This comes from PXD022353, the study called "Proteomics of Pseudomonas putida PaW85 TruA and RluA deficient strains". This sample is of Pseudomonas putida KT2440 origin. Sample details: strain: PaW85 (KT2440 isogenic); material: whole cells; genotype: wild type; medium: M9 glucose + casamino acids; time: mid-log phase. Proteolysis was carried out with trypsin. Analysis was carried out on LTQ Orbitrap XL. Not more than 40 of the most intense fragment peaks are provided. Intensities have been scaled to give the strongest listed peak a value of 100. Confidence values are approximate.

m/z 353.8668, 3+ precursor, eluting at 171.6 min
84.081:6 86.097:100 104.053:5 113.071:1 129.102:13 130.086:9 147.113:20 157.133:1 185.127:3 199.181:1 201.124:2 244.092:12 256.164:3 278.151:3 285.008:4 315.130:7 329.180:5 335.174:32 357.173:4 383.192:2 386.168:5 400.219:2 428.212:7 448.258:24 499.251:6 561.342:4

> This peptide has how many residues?
Number of residues: 11.

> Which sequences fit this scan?
AGDIAALIGMK
Chance of being right: 99%

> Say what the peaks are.
m/z 84.081: immonium K-NH3
m/z 86.097: immonium L/I
m/z 104.053: immonium M
m/z 129.102: y1-H2O+
m/z 130.086: y1-NH3+
m/z 147.113: y1+
m/z 157.133: internal IA-CO
m/z 185.127: internal IA
m/z 244.092: b3+
m/z 256.164: internal IAA
m/z 278.151: y2+
m/z 329.180: a4+
m/z 335.174: y3+
m/z 357.173: b4+
m/z 400.219: a5+
m/z 428.212: b5+
m/z 448.258: y4+
m/z 499.251: b6+
m/z 561.342: y5+